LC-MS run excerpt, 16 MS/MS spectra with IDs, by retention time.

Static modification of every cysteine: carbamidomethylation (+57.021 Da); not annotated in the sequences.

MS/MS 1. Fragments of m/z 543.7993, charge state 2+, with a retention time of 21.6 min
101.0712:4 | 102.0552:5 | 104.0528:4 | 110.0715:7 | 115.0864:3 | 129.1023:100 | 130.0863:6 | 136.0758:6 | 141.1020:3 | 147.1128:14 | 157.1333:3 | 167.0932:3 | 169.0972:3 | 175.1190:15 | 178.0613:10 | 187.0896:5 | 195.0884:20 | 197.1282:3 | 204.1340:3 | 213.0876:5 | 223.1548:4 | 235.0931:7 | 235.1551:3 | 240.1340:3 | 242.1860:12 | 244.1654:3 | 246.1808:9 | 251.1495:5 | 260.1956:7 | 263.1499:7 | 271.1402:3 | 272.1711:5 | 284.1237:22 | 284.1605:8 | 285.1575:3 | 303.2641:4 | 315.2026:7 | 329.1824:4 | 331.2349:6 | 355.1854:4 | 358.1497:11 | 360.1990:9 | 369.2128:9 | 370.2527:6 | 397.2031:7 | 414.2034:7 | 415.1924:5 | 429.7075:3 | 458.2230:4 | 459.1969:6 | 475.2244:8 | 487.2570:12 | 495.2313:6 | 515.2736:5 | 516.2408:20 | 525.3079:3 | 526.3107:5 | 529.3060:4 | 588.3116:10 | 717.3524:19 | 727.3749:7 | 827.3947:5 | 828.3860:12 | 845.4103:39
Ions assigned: y1 175.1190; y3 360.1990; y4 475.2244; y5 588.3116; y6 717.3524; y7 845.4103; y8 2+ 487.2570; b2 242.1860; y7-H2O 827.3947; y7-NH3 828.3860; y7-H2O 2+ 414.2034; immonium Q 101.0712; immonium E 102.0552
Interpretation: LKQEIDNAR (99%)
PTMs: none
Elemental formula: C45H79N15O16
Calculated monoisotopic mass: 1085.5829 Da
Observed mass: 1085.584 Da

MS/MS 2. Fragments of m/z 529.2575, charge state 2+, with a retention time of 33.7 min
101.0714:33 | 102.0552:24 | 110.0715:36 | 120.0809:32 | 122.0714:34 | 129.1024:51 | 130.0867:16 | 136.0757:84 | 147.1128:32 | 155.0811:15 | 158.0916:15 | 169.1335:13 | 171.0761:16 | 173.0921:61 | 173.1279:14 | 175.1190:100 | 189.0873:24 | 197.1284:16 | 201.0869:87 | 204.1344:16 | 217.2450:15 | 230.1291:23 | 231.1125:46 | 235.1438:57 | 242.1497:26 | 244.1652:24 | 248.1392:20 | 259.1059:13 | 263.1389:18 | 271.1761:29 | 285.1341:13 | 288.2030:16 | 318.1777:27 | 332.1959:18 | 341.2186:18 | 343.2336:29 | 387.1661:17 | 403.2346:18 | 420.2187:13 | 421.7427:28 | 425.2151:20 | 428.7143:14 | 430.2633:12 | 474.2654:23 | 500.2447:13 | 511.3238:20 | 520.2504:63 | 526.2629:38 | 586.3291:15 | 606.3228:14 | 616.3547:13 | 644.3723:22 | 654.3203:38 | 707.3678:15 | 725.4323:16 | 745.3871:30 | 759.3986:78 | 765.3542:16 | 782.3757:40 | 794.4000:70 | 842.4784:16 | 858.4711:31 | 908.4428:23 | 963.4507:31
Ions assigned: y1 175.1190; y3 425.2151; y4 526.2629; y5 654.3203; y6 782.3757; y1-NH3 158.0916; y6-NH3 765.3542; b2-NH3 259.1059; b3-NH3 387.1661; a1 101.0714; a2 248.1392; precursor-H2O 2+ 520.2504; immonium F 120.0809; immonium Y 136.0757
Interpretation: QFQQTSYR (99%)
PTMs: none
Elemental formula: C46H68N14O15
Calculated monoisotopic mass: 1056.4989 Da
Observed mass: 1056.500 Da
Likely co-fragmented peptide: VYSTSVTGSR, 2+, precursor 528.77. Ions: b2 263.1389; y4 420.2187; y6 606.3228; y7 707.3678; y8 794.4000

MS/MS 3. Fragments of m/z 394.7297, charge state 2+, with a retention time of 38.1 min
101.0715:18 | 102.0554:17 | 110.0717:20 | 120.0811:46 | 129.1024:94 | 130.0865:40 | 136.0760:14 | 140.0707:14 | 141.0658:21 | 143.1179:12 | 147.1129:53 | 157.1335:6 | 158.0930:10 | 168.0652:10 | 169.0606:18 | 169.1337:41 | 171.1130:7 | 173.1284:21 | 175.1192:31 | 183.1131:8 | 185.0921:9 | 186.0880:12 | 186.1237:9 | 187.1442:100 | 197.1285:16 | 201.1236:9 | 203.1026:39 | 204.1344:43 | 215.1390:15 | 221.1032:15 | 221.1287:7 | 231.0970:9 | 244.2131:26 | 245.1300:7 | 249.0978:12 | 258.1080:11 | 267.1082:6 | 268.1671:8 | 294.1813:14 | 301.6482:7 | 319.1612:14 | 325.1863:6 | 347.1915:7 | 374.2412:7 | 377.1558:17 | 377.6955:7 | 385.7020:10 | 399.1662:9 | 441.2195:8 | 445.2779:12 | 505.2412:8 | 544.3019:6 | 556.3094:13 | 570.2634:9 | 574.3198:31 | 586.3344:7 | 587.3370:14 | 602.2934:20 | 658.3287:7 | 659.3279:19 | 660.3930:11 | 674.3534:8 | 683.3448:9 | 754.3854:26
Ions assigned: y1 147.1129; y2 204.1344; y4 374.2412; y5 445.2779; y6 574.3198; b2 215.1390; y1-H2O 129.1024; y1-NH3 130.0865; y2-H2O 186.1237; y6-H2O 556.3094; b2-H2O 197.1285; a2 187.1442; internal-EAG 258.1080; immonium E 102.0554
Interpretation: TIEAGIGK (98%)
PTMs: none
Elemental formula: C34H61N9O12
Calculated monoisotopic mass: 787.4440 Da
Observed mass: 787.445 Da

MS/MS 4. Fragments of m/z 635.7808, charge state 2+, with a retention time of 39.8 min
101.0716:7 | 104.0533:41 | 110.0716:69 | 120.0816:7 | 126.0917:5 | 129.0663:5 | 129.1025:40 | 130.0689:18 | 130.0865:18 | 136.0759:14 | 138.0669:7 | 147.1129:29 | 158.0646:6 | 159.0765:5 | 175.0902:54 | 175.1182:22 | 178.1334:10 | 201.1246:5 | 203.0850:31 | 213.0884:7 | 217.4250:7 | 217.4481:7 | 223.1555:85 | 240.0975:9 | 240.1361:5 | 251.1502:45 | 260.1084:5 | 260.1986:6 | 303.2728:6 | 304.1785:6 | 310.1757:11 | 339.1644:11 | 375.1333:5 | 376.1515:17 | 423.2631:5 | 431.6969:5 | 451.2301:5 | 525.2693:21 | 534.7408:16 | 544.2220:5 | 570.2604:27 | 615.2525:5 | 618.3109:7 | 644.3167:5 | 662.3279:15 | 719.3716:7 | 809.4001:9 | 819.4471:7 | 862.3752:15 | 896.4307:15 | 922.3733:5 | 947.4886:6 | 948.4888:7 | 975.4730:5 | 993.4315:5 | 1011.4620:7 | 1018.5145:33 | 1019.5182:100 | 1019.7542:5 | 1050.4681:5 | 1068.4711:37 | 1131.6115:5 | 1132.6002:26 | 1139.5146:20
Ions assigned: y1 147.1129; y2 310.1757; y4 525.2693; y5 662.3279; y6 809.4001; y7 896.4307; y8 1011.4620; y9 1068.4711; y9 2+ 534.7408; y10 1139.5146; y10 2+ 570.2604; b2 203.0850; b3 260.1084; b4 375.1333; y1-H2O 129.1025; y1-NH3 130.0865; y5-H2O 644.3167; y8-H2O 993.4315; y9-H2O 1050.4681; a2 175.0902; internal-AG 129.0663; immonium Q 101.0716; immonium M 104.0533; immonium H 110.0716; immonium F 120.0816; immonium Y 136.0759
Interpretation: MAGDSFHSQYK (99%)
PTMs: none
Elemental formula: C55H79N15O18S
Calculated monoisotopic mass: 1269.5448 Da
Observed mass: 1269.547 Da

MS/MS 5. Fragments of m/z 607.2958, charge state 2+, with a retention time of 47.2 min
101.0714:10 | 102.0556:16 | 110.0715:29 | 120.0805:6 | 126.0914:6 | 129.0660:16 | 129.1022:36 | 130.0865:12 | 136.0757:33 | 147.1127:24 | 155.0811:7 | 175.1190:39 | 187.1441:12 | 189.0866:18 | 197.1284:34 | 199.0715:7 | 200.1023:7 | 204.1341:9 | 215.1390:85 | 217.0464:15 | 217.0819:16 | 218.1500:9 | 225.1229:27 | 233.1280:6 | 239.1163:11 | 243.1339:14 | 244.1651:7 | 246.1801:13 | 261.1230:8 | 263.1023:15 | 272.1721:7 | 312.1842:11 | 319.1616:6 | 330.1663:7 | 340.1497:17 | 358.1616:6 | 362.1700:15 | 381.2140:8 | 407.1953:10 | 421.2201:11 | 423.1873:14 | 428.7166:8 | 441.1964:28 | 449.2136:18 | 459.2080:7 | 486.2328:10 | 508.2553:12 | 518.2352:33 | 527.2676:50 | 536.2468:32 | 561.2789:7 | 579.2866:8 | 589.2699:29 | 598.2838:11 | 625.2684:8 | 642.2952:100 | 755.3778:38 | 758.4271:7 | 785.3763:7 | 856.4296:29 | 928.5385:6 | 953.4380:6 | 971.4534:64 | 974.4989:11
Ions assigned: y1 147.1127; y2 218.1500; y3 381.2140; y6 785.3763; b2 129.0660; b3 200.1023; y1-H2O 129.1022; y1-NH3 130.0865; a2 101.0714; immonium E 102.0556; immonium F 120.0805; immonium Y 136.0757
Interpretation: GAATQQEFYAK (90%)
PTMs: none
Elemental formula: C54H80N14O18
Calculated monoisotopic mass: 1212.5775 Da
Observed mass: 1212.577 Da

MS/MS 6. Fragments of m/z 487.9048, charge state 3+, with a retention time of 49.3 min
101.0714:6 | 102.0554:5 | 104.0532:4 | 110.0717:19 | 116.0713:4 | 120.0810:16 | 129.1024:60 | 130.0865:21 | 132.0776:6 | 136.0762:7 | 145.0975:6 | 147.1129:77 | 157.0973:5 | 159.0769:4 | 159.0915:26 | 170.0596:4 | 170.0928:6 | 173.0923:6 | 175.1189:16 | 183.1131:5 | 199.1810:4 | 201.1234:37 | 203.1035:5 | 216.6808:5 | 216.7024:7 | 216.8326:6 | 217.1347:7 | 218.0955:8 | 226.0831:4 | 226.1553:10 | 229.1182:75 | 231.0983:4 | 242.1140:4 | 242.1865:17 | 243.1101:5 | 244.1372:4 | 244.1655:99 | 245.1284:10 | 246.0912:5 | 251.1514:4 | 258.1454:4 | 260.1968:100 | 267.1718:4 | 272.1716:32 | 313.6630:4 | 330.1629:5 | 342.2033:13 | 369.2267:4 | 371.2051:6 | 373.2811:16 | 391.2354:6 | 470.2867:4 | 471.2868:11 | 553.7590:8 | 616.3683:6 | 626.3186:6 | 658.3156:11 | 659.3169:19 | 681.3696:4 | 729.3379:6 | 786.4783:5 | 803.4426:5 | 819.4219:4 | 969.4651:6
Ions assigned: y1 175.1189; y3 2+ 245.1284; y4 626.3186; y4 2+ 313.6630; y7 969.4651; y8 2+ 553.7590; b2 243.1101; b2-NH3 226.0831; immonium Q 101.0714; immonium E 102.0554; immonium H 110.0717; immonium W 159.0915
Interpretation: NQLHDEVHQWR (90%)
PTMs: none
Elemental formula: C63H92N22O19
Calculated monoisotopic mass: 1460.6909 Da
Observed mass: 1460.693 Da

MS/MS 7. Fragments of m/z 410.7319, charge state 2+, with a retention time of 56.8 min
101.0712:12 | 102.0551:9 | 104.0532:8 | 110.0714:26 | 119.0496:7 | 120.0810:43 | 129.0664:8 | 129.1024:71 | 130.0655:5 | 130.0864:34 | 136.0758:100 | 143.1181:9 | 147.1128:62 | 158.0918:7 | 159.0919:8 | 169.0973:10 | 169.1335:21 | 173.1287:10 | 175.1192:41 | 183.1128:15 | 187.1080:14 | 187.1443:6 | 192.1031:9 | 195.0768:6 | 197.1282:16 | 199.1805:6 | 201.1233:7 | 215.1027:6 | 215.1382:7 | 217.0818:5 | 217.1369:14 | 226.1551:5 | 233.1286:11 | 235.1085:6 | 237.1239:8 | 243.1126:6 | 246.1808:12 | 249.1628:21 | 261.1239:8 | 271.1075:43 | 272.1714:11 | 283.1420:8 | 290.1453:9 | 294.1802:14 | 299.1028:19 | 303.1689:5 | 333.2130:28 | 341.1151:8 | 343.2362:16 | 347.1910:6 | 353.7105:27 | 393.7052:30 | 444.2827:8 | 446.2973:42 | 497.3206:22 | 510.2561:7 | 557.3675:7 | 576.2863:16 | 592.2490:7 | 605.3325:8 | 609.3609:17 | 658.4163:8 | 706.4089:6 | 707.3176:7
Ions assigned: y1 147.1128; y2 246.1808; y3 333.2130; y4 446.2973; y5 609.3609; y6 706.4089; y6 2+ 353.7105; y1-H2O 129.1024; y1-NH3 130.0864; y4-NH3 2+ 215.1382; b2-NH3 195.0768; immonium Y 136.0758
Interpretation: NPYLSVK (99%)
PTMs: none
Elemental formula: C38H61N9O11
Calculated monoisotopic mass: 819.4491 Da
Observed mass: 819.449 Da

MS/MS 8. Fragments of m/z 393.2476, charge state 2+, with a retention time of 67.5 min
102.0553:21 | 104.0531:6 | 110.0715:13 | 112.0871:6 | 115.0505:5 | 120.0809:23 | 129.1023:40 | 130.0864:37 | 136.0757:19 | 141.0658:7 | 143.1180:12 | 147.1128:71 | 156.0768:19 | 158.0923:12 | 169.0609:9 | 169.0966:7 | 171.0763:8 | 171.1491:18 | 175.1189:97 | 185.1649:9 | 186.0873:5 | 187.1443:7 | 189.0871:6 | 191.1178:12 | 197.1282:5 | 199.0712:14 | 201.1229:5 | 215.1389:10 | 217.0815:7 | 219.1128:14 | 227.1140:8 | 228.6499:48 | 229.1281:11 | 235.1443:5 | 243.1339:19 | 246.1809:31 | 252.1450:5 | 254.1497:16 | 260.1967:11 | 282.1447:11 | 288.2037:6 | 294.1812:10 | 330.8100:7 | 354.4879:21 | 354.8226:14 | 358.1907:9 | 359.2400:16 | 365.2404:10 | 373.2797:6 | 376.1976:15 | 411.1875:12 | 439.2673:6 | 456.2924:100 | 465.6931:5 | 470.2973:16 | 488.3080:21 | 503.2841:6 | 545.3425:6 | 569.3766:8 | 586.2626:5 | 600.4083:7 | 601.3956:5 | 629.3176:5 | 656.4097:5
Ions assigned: y1 147.1128; y2 260.1967; y3 373.2797; y5 600.4083; b2 115.0505; b3 186.0873; y1-H2O 129.1023; y1-NH3 130.0864; a3 158.0923
Interpretation: GGANLLIK (98%)
PTMs: none
Elemental formula: C35H64N10O10
Calculated monoisotopic mass: 784.4807 Da
Observed mass: 784.481 Da

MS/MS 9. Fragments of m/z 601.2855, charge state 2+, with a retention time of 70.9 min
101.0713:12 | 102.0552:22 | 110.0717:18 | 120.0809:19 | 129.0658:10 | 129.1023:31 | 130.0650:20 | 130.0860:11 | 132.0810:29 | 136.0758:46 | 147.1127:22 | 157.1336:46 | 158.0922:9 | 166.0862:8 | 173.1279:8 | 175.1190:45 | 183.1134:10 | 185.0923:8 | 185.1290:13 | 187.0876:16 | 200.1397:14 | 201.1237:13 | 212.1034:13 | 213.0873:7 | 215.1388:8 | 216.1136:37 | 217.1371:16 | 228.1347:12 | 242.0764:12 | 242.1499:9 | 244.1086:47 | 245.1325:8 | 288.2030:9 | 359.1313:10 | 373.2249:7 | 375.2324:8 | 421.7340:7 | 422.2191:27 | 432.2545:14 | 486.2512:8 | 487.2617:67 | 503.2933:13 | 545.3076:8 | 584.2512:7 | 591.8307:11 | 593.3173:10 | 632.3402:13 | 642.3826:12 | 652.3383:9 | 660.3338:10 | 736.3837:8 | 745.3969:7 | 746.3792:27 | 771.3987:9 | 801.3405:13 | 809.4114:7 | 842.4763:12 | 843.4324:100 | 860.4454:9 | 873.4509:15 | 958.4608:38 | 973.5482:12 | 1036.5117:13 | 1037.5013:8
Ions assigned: y1 175.1190; y2 288.2030; y3 375.2324; y4 503.2933; y5 632.3402; y6 746.3792; y7 843.4324; y7 2+ 422.2191; y8 958.4608; b2 244.1086; b3 359.1313; y1-NH3 158.0922; a2 216.1136; immonium Q 101.0713; immonium E 102.0552
Interpretation: GWDPNEQSLR (99%)
PTMs: none
Elemental formula: C51H76N16O18
Calculated monoisotopic mass: 1200.5523 Da
Observed mass: 1200.556 Da

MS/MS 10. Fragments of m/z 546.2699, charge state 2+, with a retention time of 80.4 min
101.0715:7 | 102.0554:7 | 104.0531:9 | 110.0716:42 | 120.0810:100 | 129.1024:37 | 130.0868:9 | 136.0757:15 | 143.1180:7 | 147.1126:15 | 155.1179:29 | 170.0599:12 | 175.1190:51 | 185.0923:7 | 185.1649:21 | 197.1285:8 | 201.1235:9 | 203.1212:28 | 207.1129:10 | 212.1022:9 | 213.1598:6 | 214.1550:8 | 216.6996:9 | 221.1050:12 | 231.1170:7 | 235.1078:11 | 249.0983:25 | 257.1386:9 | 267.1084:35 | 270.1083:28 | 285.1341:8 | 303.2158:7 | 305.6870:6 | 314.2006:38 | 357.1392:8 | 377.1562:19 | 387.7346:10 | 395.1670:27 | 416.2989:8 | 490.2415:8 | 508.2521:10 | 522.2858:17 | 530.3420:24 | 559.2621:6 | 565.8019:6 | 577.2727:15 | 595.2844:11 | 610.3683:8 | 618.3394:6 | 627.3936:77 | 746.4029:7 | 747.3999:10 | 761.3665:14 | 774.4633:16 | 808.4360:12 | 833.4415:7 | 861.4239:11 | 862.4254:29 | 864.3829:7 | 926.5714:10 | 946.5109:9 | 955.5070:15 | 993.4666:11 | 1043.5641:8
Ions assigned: y1 175.1190; y6 746.4029; y7 861.4239; b2 231.1170; a2 203.1212; immonium M 104.0531
Interpretation: VMDTNWVAR (90%)
PTMs: none
Elemental formula: C47H74N14O14S
Calculated monoisotopic mass: 1090.5230 Da
Observed mass: 1090.525 Da
Likely co-fragmented peptide: EHQISPGDFPNLKR, 3+, precursor 546.62. Ions: b2 267.1084; y2 303.2158; b3 395.1670; y3 416.2989; b4 508.2521; y4 530.3420; b5 595.2844; y5 627.3936; y6 774.4633; b8 864.3829; y8 946.5109; y9 1043.5641

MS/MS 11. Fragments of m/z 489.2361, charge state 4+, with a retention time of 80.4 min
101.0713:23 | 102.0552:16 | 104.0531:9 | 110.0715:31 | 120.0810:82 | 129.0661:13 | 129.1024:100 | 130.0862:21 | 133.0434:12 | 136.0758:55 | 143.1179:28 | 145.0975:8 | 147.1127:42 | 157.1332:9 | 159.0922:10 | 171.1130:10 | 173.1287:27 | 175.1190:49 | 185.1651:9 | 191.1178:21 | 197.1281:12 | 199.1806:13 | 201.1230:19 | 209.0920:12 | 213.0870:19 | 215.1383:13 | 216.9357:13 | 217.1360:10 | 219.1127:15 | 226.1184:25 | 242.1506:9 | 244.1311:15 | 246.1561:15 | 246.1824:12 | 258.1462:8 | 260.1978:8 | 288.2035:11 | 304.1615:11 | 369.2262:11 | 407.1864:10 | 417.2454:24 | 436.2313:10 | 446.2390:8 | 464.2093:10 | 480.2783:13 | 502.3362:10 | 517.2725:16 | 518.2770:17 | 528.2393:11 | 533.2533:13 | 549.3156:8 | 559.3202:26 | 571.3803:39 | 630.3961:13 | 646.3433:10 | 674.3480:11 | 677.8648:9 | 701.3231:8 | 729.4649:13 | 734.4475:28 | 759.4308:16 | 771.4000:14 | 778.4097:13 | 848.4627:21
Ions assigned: y1 175.1190; y2 304.1615; y3 417.2454; y5 559.3202; y6 674.3480; y7 771.4000; b7 2+ 464.2093; b8 2+ 528.2393; immonium Q 101.0713; immonium E 102.0552; immonium H 110.0715; immonium C(cam) 133.0434; immonium W 159.0922
Interpretation: KHWSDCLQQPDAALER (99%)
PTMs: only the fixed ones
Elemental formula: C83H128N26O27S
Calculated monoisotopic mass: 1952.9163 Da
Observed mass: 1952.915 Da

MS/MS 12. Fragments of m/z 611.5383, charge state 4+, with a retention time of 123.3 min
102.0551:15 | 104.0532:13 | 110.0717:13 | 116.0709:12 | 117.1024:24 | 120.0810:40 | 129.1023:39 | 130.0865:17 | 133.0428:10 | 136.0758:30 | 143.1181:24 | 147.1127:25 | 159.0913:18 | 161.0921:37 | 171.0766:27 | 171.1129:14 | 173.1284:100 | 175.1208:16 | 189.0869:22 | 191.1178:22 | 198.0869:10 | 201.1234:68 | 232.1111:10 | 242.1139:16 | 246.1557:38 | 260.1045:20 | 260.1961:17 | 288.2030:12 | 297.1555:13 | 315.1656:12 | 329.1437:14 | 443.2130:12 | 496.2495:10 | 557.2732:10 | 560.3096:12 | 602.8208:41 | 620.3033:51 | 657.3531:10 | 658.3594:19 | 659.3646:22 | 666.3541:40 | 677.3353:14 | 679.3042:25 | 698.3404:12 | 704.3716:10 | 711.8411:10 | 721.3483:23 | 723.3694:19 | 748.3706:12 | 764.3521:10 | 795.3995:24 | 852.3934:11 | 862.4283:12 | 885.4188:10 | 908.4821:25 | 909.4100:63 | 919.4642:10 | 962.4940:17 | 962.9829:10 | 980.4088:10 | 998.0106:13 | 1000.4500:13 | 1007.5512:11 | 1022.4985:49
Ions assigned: y1 175.1208; y2 288.2030; y5 677.3353; y6 748.3706; y7 885.4188; y7 2+ 443.2130; y8 1000.4500; y9 2+ 557.2732; y11 2+ 679.3042; y13 2+ 764.3521; b6-H2O 698.3404; a1 102.0551; immonium M 104.0532; immonium H 110.0717
Interpretation: EEITKDAEGLDEIDHAEMELR (90%)
PTMs: none
Elemental formula: C101H163N27O41S
Calculated monoisotopic mass: 2442.1220 Da
Observed mass: 2442.124 Da
Likely co-fragmented peptide: QSVLEGLSFSR, 2+, precursor 611.83. Ions: b3 315.1656; y4 496.2495; y6 666.3541; y7 795.3995; y8 908.4821; y9 1007.5512

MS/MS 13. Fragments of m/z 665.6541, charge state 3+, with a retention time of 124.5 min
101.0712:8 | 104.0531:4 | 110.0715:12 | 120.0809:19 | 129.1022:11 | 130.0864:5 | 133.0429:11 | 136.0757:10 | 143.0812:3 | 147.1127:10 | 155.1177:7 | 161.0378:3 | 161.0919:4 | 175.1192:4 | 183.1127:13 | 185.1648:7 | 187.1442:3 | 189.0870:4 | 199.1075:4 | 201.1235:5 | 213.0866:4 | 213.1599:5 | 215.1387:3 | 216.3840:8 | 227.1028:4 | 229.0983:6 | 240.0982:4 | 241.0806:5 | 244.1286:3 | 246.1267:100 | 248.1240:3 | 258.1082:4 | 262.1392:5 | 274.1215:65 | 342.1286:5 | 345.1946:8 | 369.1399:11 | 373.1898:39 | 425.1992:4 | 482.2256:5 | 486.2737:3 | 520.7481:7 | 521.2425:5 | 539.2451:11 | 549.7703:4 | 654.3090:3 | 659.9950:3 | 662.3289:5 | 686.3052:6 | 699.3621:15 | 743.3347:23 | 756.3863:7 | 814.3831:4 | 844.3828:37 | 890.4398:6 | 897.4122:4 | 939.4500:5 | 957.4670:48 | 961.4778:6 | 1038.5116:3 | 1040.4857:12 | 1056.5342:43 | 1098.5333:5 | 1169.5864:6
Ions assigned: y1 175.1192; y6 699.3621; y7 814.3831; y9 1040.4857; y9 2+ 520.7481; b2 189.0870; a2 161.0919; immonium C(cam) 133.0429
Interpretation: TSPSPDSLGLPEDPCLGPR (90%)
PTMs: only the fixed ones
Elemental formula: C84H135N23O31S
Calculated monoisotopic mass: 1993.9415 Da
Observed mass: 1993.940 Da
Likely co-fragmented peptide: CLVLTGFGGYDK, 2+, precursor 665.33. Ions: y1 147.1127; y2 262.1392; b2 274.1215; b3 373.1898; y4 482.2256; b4 486.2737; y5 539.2451; y7 743.3347; y8 844.3828; y9 957.4670; y10 1056.5342

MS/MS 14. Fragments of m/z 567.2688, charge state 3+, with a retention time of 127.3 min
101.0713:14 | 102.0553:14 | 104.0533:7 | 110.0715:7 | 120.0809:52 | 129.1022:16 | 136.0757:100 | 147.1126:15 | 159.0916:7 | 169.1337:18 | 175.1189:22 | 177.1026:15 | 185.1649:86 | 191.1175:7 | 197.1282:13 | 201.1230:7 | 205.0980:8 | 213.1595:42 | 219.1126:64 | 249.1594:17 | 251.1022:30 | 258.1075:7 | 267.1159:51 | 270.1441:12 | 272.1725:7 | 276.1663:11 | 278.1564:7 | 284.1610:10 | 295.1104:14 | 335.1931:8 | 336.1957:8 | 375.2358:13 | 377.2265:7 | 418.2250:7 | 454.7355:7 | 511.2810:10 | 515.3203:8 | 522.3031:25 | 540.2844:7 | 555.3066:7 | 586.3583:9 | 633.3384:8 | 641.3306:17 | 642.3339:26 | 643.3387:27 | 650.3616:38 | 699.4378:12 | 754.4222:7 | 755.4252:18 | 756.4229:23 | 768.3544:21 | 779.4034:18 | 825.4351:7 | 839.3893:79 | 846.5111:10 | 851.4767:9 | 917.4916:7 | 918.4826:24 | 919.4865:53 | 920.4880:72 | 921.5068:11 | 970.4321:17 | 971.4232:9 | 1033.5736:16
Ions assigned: y1 175.1189; y2 276.1663; y3 375.2358; y4 522.3031; y5 650.3616; y6 779.4034; y5-NH3 633.3384; a2 251.1022; immonium Q 101.0713; immonium E 102.0553; immonium F 120.0809; immonium Y 136.0757
Interpretation: DYQEASNLEQFVTR (90%)
PTMs: none
Elemental formula: C73H110N20O27
Calculated monoisotopic mass: 1698.7849 Da
Observed mass: 1698.785 Da

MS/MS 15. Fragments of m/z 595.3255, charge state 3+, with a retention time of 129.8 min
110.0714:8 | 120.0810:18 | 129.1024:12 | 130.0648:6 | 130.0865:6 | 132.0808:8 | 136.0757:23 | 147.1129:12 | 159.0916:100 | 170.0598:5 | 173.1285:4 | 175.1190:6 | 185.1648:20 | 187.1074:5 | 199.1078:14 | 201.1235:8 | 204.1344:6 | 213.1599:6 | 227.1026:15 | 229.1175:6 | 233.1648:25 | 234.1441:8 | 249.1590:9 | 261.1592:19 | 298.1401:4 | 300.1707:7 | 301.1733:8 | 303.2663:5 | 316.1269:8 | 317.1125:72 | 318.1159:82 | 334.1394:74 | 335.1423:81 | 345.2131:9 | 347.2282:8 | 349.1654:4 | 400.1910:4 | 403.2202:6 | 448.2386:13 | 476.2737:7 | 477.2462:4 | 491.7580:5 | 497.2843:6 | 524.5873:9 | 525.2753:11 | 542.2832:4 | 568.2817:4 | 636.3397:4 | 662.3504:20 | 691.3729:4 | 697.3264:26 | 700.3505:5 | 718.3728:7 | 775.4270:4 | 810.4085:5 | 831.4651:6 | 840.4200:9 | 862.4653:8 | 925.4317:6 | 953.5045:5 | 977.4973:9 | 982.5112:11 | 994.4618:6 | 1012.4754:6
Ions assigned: y1 147.1129; y5 497.2843; y8 840.4200; y9 953.5045; b6 718.3728; b7 831.4651; y1-H2O 129.1024; y1-NH3 130.0865; immonium H 110.0714; immonium Y 136.0757
Interpretation: KPIDYTILDDIGHGVK (90%)
PTMs: none
Elemental formula: C81H130N20O25
Calculated monoisotopic mass: 1782.9516 Da
Observed mass: 1782.955 Da
Likely co-fragmented peptide: GDARPAEIDSLWEISK, 3+, precursor 596.30. Ions: y2 234.1441; y3 347.2282; b4 400.1910; y4 476.2737; b6 568.2817; y5 662.3504; b7 697.3264; b8 810.4085; y7 862.4653; b9 925.4317; y8 977.4973; b10 1012.4754

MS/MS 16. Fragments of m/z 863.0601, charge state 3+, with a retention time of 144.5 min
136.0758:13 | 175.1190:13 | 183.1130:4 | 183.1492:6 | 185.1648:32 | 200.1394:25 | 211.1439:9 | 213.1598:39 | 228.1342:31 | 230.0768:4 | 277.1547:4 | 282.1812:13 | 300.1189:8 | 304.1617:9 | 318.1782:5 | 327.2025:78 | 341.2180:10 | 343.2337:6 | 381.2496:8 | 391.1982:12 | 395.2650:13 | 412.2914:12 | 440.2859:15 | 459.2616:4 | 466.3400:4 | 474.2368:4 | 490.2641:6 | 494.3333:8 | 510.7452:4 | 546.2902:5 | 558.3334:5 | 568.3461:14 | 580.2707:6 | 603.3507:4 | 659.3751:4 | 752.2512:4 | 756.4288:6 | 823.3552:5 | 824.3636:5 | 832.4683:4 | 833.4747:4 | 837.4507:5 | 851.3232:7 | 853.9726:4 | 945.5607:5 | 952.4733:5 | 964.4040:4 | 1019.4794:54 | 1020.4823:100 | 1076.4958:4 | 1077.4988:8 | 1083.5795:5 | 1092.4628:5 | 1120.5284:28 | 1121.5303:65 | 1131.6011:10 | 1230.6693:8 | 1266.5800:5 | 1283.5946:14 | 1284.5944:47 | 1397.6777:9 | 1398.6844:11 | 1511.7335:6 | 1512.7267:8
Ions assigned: y3 343.2337; y6 568.3461; y9 837.4507; y10 952.4733; b6 752.2512; b7 851.3232; b8 964.4040; b9 1092.4628; immonium Y 136.0758
Interpretation: DPCSYEVLQPSDIMDGPDPGAPVK (90%)
PTMs: only the fixed ones
Elemental formula: C111H171N27O40S2
Calculated monoisotopic mass: 2586.1618 Da
Observed mass: 2586.158 Da
Likely co-fragmented peptide: VLNLYTPVNEFEER, 2+, precursor 861.94. Ions: y1 175.1190; b2 213.1598; y2 304.1617; b3 327.2025; b4 440.2859; y4 580.2707; b5 603.3507; y6 823.3552; y8 1019.4794; y9 1120.5284; y10 1283.5946

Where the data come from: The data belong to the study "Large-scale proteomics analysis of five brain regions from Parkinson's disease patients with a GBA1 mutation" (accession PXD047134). Taxon: Homo sapiens. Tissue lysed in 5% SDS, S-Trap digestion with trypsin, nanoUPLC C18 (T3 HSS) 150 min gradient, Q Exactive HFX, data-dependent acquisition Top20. Sample conditions: material: brain tissue; clinical group: idiopathic Parkinson's disease. The digestion used trypsin. Peptide fragmentation: HCD.